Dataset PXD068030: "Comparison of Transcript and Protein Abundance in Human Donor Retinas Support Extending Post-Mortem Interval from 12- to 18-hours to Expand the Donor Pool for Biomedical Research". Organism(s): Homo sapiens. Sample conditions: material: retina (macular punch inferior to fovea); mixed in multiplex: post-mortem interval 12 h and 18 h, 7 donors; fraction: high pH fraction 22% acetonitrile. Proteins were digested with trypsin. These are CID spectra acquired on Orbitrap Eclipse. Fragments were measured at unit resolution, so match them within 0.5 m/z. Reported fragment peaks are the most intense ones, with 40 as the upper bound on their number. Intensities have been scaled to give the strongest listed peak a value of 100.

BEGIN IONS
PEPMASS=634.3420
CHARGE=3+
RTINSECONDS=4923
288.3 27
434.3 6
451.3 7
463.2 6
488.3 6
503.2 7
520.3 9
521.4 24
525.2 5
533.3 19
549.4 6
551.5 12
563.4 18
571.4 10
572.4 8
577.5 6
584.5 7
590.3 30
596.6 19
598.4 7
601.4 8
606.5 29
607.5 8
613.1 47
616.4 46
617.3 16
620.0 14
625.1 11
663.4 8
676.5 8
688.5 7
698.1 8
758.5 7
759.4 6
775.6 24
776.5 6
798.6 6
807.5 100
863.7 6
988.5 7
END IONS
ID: [+304.2071]-PLQDTEHLIM[+15.9949]DLR
Est. probability: 99%
Other possibilities: none
Mods: a TMTpro tag on the N-terminus and oxidation on M10; Elemental formula: C76[13C]7H138N20[15N]2O26S; Intensity explained: 35%; Protein: Retinol-binding protein 3 (RBP3, P10745); Taxon: Homo sapiens; Residues whose order the peaks leave open: P1-D4, T5-E6, H7-L8, M10-D11, L12-R13
Fragment assignments:
m/z 807.5: b11^2
m/z 288.3: y2
m/z 533.3: y4-NH3
m/z 563.4: b7^2 or y9-H2O^2
m/z 620.0: b8^2
m/z 676.5: b9^2
m/z 663.4: y5
m/z 758.5: b4
m/z 988.5: b6
m/z 798.6: b11-H2O^2